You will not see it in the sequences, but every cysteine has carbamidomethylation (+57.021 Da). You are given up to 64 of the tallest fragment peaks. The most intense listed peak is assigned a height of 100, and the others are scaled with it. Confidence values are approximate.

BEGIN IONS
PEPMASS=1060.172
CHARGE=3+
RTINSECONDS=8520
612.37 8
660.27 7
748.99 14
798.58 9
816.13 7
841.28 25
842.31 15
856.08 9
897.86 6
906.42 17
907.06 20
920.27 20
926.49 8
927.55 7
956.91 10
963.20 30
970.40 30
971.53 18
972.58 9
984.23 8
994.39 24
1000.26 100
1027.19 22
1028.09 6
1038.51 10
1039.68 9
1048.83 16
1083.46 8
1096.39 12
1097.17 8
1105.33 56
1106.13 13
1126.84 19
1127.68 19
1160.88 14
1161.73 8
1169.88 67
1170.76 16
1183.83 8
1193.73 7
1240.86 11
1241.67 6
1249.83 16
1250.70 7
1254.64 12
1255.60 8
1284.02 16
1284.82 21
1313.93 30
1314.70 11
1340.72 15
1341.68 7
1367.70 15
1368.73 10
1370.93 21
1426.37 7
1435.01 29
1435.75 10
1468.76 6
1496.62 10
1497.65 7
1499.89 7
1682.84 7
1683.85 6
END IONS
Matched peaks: b5 (612.37); y11^2 (748.99); y12^2 (798.58); y6 (841.28); y6+i (842.31); y13^2 (856.08); y14^2 (906.42); b16^2 (920.27); b8 (926.49); y15^2 (963.20); y7 (970.40); y7+i (971.53); b17^2 (984.23); y16^2 (1027.19); b9-NH3 (1038.51); b18^2 (1048.83); y8 (1083.46); b19^2 (1105.33); b10 or y18^2 (1126.84); b20-H2O^2 (1160.88); b20^2 (1169.88); y19^2 (1183.83); y20^2 or b21-H2O^2 (1240.86); b21^2 (1249.83); b11 (1254.64); b11+i (1255.60); y21^2 (1284.02); b22^2 (1313.93); y10 or y22^2 (1340.72); b12 (1367.70); b12+i (1368.73); b23^2 (1370.93); b24^2 (1435.01); b13 (1468.76); y11 (1496.62); y11+i (1497.65); b15 (1682.84); b15+i (1683.85)
Peptide call: IQEQISNLEAQITDVRQEIECQNQEY
Assignment confidence: very strong, 99%
Other possibilities: none found
Modifications: only the fixed ones
Molecular formula: C132H212N38O51S
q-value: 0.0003
From protein: Keratin, type I cytoskeletal 9 (KRT9, P35527)

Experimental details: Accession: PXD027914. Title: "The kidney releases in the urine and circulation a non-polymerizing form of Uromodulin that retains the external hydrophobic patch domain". Source species: Homo sapiens. The sample: method: Orbitrap Fusion Lumos, chymotrypsin digest, CID. The peptides come from proteins digested with chymotrypsin. Fragmentation mode: CID. Fragments were measured at unit resolution, so match them within 0.5 m/z.